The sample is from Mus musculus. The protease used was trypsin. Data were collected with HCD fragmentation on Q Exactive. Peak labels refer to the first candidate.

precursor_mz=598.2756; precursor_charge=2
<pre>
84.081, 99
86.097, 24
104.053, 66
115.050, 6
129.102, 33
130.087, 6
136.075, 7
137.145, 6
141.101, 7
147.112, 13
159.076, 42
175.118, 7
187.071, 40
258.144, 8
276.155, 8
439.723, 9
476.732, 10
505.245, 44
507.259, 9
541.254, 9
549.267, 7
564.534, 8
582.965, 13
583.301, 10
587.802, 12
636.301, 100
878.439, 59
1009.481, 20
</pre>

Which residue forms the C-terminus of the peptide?
Lysine (K)

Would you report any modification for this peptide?
Yes, as follows: a diglycine remnant of ubiquitin on K4 and carbamidomethylation on C6.

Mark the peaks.
| m/z | ion |
|---|---|
| 636.301 | y5 |
| 84.081 | immonium K-NH3 |
| 104.053 | immonium M |
| 878.439 | y6 |
| 505.245 | y7++ |
| 159.076 | a2 |
| 187.071 | b2 |
| 129.102 | y1-H2O |
| 86.097 | immonium L/I |
| 1009.481 | y7 |
| 147.112 | y1 |
| 439.723 | y6++ |
| 276.155 | y2 |
| 258.144 | y2-H2O |
| 549.267 | y4 |
| 130.087 | y1-NH3 |

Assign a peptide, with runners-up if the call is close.
DAMK(gg)SC(cam)LEK - near certain, 99%

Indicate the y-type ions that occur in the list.
y1, y2, y4, y5, y6 and y7.

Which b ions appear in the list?
b2.

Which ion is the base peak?
m/z: 636.301 | Ion: y5 | Description: the last 5 residues (SCLEK), charge 1+